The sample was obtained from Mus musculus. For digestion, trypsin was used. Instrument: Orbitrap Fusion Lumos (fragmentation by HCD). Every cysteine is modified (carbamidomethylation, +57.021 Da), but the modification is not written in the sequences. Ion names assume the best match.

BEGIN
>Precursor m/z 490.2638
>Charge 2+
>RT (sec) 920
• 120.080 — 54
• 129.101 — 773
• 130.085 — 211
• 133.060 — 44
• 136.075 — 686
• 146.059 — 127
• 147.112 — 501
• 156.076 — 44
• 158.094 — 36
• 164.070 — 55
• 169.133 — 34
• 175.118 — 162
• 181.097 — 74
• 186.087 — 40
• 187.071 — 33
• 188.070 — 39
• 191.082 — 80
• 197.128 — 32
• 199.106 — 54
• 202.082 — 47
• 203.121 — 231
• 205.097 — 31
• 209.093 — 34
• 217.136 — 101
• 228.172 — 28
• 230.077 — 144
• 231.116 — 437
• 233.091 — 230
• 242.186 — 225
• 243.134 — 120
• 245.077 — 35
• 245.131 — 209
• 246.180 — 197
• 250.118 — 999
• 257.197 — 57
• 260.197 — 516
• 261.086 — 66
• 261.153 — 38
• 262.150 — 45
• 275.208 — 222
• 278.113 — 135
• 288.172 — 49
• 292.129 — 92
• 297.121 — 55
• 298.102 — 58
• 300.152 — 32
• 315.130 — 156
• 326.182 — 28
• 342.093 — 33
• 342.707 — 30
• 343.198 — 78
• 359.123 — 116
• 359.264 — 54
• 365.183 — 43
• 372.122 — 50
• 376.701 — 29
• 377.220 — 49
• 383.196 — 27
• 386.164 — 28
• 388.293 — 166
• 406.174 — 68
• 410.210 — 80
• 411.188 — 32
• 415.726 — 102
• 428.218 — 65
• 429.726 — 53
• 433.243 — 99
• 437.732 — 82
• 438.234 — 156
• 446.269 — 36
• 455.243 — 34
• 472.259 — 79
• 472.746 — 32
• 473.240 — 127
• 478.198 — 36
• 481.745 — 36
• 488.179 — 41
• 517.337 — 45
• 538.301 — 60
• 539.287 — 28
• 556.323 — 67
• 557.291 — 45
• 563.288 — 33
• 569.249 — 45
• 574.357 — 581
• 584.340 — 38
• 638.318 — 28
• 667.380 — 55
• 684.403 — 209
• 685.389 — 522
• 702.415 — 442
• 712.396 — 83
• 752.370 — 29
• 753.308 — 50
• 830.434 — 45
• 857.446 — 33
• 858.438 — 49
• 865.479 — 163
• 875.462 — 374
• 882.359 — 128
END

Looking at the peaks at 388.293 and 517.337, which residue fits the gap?
Gap of 129.044 observed, consistent with residue mass 129.043 for glutamate (E).

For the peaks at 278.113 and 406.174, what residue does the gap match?
Spacing 128.061 -> glutamine (Q), residue mass 128.059.

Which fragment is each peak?
129.101 → y1-H2O
130.085 → y1-NH3
136.075 → imm(Y)
147.112 → y1
158.094 → internal-QG-CO
186.087 → internal-QG
187.071 → internal-GE
242.186 → internal-LK
243.134 → internal-EL
250.118 → a2
257.197 → y2-H2O
261.086 → b2-NH3
275.208 → y2
278.113 → b2
292.129 → internal-YQ
297.121 → internal-QGE-H2O
315.130 → internal-QGE
342.707 → y6-H2O(2+)
343.198 → y6-NH3(2+)
388.293 → y3
406.174 → b3
428.218 → internal-QGEL
433.243 → y7(2+)
517.337 → y4
574.357 → y5
684.403 → y6-H2O
685.389 → y6-NH3
702.415 → y6
865.479 → y7

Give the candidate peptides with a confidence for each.
NYQGELKK (prob. 0.99)